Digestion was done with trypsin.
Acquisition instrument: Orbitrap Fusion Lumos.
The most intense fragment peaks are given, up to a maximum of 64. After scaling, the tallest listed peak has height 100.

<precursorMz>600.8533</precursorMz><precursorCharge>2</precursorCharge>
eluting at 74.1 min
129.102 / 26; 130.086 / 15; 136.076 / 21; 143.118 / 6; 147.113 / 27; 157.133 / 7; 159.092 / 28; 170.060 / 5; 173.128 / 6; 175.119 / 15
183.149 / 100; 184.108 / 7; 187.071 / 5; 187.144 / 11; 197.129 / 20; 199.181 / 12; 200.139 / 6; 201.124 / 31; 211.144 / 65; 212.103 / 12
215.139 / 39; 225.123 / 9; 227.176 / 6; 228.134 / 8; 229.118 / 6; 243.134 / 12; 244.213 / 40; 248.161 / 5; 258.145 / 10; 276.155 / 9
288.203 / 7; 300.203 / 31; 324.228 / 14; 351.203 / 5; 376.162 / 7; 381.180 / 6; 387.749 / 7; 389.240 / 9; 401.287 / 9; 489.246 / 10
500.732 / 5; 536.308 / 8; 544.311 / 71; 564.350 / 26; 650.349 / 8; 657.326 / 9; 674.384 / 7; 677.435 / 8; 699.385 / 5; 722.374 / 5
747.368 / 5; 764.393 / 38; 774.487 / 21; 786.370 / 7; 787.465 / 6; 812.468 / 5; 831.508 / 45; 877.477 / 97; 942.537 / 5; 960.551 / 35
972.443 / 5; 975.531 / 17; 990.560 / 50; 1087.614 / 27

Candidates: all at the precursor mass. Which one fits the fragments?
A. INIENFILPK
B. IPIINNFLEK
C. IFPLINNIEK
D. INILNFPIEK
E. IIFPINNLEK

B: IPIINNFLEK.

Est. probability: 99%
Matched peaks: 129.102 [y1-H2O]; 130.086 [y1-NH3]; 147.113 [y1]; 183.149 [a2]; 199.181 [internal-II-CO]; 200.139 [internal-IN-CO]; 211.144 [b2]; 227.176 [internal-II]; 228.134 [internal-IN]; 258.145 [y2-H2O]; 276.155 [y2]; 324.228 [b3]; 376.162 [internal-NNF]; 389.240 [y3]; 489.246 [internal-INNF]; 536.308 [y4]; 544.311 [y9 2+]; 650.349 [y5]; 699.385 [internal-PIINNF]; 747.368 [y6-NH3]; 764.393 [y6]; 812.468 [b7]; 877.477 [y7]; 990.560 [y8]; 1087.614 [y9]
Probably mixed in: ELEGPIYLLR, charge 2, m/z 601.84; its peaks: 175.119 [y1]; 243.134 [b2]; 288.203 [y2]; 401.287 [y3]; 564.350 [y4]; 677.435 [y5]; 774.487 [y6]; 831.508 [y7]; 960.551 [y8]